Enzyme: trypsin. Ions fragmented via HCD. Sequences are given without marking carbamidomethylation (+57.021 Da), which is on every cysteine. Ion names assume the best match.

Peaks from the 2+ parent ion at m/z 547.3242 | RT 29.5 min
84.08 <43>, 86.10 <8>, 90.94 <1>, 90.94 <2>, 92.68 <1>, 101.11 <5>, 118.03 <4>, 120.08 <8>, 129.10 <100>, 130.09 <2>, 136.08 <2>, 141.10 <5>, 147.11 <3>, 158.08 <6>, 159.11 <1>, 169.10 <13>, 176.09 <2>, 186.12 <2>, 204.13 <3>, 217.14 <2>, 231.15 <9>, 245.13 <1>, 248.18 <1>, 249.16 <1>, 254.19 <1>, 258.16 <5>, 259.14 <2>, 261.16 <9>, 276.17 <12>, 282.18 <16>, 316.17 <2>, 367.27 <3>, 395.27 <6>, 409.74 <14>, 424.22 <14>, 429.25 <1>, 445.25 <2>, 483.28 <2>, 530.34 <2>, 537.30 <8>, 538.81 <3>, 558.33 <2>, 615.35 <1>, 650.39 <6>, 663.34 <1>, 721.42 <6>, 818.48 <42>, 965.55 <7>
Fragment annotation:
147.11	y1 +K
204.13	y2 +G
261.16	y3 +G
424.22	y4 +Y
537.30	y5 +I
650.39	y6 +I
721.42	y7 +A
818.48	y8 +P
409.74	y8++
965.55	y9 +F
483.28	y9++
276.17	b2 +KF
129.10	y1-H2O
130.09	y1-NH3
186.12	y2-H2O
258.16	b2-H2O
259.14	b2-NH3
101.11	a1
248.18	a2
538.81	parent-NH3++
141.10	int(PA-CO)
169.10	int(PA)
217.14	int(FP-CO)
245.13	int(FP)
282.18	int(PAI)
316.17	int(FPA)
395.27	int(PAII)
429.25	int(FPAI)
558.33	int(PAIIY)
615.35	int(PAIIYG)
84.08	imm K-NH3
86.10	imm L/I
120.08	imm F
136.08	imm Y
Top candidate: KFPAIIYGGK
Est. probability: 0.99
Modifications: none
Chemical formula: C54H84N12O12
Error: +0.6 ppm
Bonds covered: 9 of 9
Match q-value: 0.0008
Cleavage: one end was not made by the enzyme
Residues the ladder does not order: none